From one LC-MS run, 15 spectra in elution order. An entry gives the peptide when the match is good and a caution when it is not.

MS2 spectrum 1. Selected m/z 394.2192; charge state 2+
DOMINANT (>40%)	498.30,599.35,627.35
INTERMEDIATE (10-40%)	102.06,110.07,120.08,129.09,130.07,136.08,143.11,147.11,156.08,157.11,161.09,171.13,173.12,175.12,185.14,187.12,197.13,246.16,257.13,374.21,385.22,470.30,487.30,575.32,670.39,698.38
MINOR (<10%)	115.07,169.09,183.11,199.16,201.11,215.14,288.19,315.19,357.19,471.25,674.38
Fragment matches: y2 +AA (161.09); b3 +RVE (385.22); b4 +L (498.30); b5 +E (627.35); b6 +A (698.38); a5 (599.35); a6 (670.39); immonium E (102.06)
Interpretation: RVELEAA
Chance of being right: 90%
Cleavages seen: 4 of 6

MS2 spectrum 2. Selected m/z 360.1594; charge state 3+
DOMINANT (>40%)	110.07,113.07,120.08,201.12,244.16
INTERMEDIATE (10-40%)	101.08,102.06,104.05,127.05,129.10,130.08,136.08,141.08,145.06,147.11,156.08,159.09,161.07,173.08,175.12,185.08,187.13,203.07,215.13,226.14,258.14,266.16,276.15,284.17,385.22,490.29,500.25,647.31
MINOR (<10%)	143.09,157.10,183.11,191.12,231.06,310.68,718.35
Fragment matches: y1 +K (147.11); y2 +H (284.17); y4 +SE (500.25); y5 +F (647.31); y6 +A (718.35); a2 (161.07); immonium M (104.05); immonium H (110.07); immonium F (120.08)
Interpretation: GMGDAFSEHK
Chance of being right: 85%
Cleavages seen: 5 of 9

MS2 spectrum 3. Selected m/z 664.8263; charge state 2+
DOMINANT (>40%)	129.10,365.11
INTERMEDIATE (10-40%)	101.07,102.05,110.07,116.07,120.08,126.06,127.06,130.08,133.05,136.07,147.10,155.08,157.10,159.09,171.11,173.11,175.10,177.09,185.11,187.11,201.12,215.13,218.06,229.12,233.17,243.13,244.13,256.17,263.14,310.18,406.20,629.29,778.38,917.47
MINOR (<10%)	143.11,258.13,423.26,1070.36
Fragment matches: y2 +SA (177.09); b2 +LD (229.12); b7 (778.38); a2 (201.12); immonium Q (101.07); immonium H (110.07)
Interpretation: LDQGNLHTSVSSA
Chance of being right: 50%

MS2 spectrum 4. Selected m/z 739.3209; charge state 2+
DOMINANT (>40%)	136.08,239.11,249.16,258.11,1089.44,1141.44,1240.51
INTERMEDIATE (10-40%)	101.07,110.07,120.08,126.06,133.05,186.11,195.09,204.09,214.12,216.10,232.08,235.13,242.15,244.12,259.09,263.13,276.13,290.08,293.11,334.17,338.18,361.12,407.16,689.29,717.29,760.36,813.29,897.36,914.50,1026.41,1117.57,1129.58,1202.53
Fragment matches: b10 (1089.44); b11 +L (1202.53); y2-H2O (258.11); a2 (249.16); immonium Q (101.07); immonium H (110.07); immonium Y (136.08)
Interpretation: YLC[+57.0215]GAHSDGQLQE
Chance of being right: 55%

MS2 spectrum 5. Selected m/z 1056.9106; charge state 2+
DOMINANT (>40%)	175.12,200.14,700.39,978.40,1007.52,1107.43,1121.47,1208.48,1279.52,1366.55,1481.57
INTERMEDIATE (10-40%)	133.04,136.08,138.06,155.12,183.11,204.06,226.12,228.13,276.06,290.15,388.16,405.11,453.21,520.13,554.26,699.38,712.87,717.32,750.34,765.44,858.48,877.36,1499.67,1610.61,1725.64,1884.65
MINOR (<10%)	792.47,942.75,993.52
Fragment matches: y1 +R (175.12); y2 +D (290.15); y3 +Y (453.21); y4 +T (554.26); y5 +Y (717.32); y6 +C[+57.0215] (877.36); y7 +T (978.40); y8 +E (1107.43); y9 +T (1208.48); y10 +A (1279.52); y11 +S (1366.55); y12 +D (1481.57); y13 +E (1610.61); y14 +D (1725.64); b2 +NI (228.13); b3 +C[+57.0215] (388.16); a2 (200.14); int(C[+57.0215]D) (276.06); int(C[+57.0215]DE) (405.11); int(C[+57.0215]DED) (520.13); immonium C(cam) (133.04); immonium Y (136.08)
Interpretation: NIC[+57.0215]DEDSATETC[+57.0215]YTYDR
Chance of being right: 99%
Cleavages seen: 15 of 16

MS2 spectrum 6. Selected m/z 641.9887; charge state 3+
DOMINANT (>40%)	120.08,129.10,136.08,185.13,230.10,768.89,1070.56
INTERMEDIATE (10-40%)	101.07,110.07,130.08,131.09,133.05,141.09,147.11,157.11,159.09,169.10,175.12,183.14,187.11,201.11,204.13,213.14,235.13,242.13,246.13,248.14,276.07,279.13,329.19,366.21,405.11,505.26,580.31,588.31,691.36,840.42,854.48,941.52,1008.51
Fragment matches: y1 +R (175.12); y5 (588.31); y14²⁺ (768.89); immonium Q (101.07); immonium H (110.07)
Interpretation: SATQPATAETQHIADQVR
Chance of being right: 50%

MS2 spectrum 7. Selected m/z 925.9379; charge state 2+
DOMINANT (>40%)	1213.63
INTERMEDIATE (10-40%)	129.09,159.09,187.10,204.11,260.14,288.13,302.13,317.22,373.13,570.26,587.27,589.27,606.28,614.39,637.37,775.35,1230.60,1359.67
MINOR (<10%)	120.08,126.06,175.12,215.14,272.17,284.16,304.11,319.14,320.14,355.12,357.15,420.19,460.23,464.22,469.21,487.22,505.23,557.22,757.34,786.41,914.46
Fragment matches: y3 +IGK (317.22); y6 +PSI (614.39); y11 (1230.60); y12 +E (1359.67)
Interpretation: SSM[+15.9949]GLETEEQEPSIIGK
Chance of being right: 80%

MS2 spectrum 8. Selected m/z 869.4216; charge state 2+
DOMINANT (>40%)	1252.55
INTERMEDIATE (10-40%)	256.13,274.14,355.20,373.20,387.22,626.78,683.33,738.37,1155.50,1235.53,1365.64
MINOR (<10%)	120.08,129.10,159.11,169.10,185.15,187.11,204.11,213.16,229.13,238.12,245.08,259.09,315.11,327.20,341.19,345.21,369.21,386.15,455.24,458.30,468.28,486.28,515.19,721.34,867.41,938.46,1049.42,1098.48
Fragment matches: y3 +HGK (341.19); y4 +N (455.24); y6 +PW (738.37); y7 +E (867.41); y8 +A (938.46); y9 +C[+57.0215] (1098.48); y10 +G (1155.50); y11 +P (1252.55); y11²⁺ (626.78); y12 +L (1365.64); y12²⁺ (683.33); b2 +VS (187.11); b3 +S (274.14); y1-H2O (129.10); y6-NH3 (721.34); y11-NH3 (1235.53); b3-H2O (256.13); b4-H2O (355.20); b5-H2O (468.28); int(VL) (213.16); int(PGC[+57.0215]) (315.11); int(PGC[+57.0215]A) (386.15); int(SSVL) (387.22); int(PGC[+57.0215]AE) (515.19)
Interpretation: VSSVLPGC[+57.0215]AEPWNHGK
Chance of being right: 99%
Cleavages seen: 11 of 15

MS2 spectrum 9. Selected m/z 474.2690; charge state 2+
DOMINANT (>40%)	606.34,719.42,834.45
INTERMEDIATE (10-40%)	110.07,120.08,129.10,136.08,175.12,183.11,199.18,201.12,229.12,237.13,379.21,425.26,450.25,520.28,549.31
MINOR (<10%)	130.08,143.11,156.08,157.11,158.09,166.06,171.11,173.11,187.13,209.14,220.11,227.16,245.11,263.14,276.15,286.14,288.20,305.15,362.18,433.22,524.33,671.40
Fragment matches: y1 +R (175.12); y3 +GF (379.21); y4 +A (450.25); y5 +V (549.31); y6 +G (606.34); y7 +I (719.42); y8 +D (834.45); b2 +ID (229.12); y1-NH3 (158.09); y3-NH3 (362.18); y4-NH3 (433.22); a2 (201.12); int(IG) (171.11); int(DIG) (286.14); immonium F (120.08)
Interpretation: IDIGVAGFR
Chance of being right: 99%
Cleavages seen: 7 of 8

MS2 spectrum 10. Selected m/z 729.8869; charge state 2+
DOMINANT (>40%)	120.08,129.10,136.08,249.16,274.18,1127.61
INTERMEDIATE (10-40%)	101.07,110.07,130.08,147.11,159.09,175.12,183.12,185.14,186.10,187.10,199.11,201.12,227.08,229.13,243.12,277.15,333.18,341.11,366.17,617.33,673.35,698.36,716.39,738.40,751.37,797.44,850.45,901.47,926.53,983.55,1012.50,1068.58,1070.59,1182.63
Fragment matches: y1 +K (147.11); y5 (698.36); y6 +V (797.44); y9 +GTL (1068.58); y10 +N (1182.63); y11²⁺ +Y (673.35); a2 (249.16); immonium H (110.07); immonium Y (136.08); immonium W (159.09)
Interpretation: IYNGTLVHEVWK
Chance of being right: 98%
Cleavages seen: 6 of 11

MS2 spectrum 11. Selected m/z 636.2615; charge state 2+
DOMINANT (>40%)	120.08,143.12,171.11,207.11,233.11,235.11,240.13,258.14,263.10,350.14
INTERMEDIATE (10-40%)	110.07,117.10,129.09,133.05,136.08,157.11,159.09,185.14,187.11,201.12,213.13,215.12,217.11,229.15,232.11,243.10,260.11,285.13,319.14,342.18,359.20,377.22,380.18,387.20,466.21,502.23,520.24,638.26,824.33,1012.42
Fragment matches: y2 +HY (319.14); y3 +F (466.21); y5 +GD (638.26); y6 +W (824.33); y8 +ST (1012.42); b2 +VC[+57.0215] (260.11); a2 (232.11); immonium H (110.07); immonium F (120.08); immonium Y (136.08); immonium W (159.09)
Interpretation: VC[+57.0215]STWGDFHY
Chance of being right: 80%

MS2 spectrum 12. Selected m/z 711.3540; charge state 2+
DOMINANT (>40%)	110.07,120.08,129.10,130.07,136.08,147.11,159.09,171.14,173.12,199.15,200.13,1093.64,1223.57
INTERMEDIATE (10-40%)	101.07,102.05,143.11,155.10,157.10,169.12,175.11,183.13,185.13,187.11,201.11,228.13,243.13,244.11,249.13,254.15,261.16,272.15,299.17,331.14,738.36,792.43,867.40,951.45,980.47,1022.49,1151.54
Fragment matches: y6 (738.36); y7 +E (867.40); y8 +L (980.47); y11 +GDA (1223.57); immonium E (102.05); immonium F (120.08); immonium W (159.09)
Interpretation: VVGDALEFGNSWK
Chance of being right: 80%

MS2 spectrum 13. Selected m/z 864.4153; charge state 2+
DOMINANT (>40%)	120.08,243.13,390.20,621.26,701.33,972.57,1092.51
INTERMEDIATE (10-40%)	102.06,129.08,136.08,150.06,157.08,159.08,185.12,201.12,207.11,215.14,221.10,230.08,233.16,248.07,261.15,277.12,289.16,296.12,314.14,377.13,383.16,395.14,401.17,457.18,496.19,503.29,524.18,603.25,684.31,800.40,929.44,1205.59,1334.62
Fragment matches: y1 +M (150.06); y6 (621.26); b2 +LE (243.13); b3 +F (390.20); b4 +I (503.29); a2 (215.14); int(PSE-H2O) (296.12); int(PSE) (314.14); int(PSES) (401.17); immonium E (102.06); immonium F (120.08); immonium Y (136.08)
Interpretation: LEFIVSTGPYPSESAM
Chance of being right: 75%

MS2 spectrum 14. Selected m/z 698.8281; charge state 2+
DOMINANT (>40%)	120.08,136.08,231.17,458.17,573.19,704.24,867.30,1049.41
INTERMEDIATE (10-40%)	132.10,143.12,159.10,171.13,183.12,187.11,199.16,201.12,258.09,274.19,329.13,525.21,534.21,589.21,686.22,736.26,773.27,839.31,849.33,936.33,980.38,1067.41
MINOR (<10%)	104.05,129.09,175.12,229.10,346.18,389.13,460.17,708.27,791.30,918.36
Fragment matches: y1 +L (132.10); y2 +V (231.17); b2 +MP (229.10); b3 +C[+57.0215] (389.13); b4 +A (460.17); b5 +E (589.21); b6 +D (704.24); b7 +Y (867.30); b8 +L (980.38); b9 +S (1067.41); b6-H2O (686.22); b9-H2O (1049.41); a7 (839.31); int(SV) (187.11); int(PC[+57.0215]) (258.09); int(PC[+57.0215]A) (329.13); int(PC[+57.0215]AE) (458.17); int(PC[+57.0215]AED) (573.19); int(PC[+57.0215]AEDY) (736.26); immonium M (104.05); immonium Y (136.08)
Interpretation: MPC[+57.0215]AEDYLSVVL
Chance of being right: 99%
Cleavages seen: 10 of 11

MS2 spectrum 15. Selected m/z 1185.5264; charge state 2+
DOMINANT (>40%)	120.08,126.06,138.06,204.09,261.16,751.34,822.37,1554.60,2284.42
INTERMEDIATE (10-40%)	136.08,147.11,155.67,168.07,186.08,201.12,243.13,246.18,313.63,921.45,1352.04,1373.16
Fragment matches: y1 +K (147.11); y2 +V (246.18); y6 (751.34); y7 +A (822.37); y8 +V (921.45); y13 (1554.60); b2 +IF (261.16); int(LE) (243.13); immonium F (120.08)
Interpretation: IFLEVDVDDC[+57.0215]QDVASEC[+57.0215]EVK
Chance of being right: 90%
Cleavages seen: 7 of 19

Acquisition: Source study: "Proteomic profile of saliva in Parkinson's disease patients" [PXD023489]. Species sampled: Homo sapiens. Enzymatic digestion was performed using trypsin. Run on Q Exactive.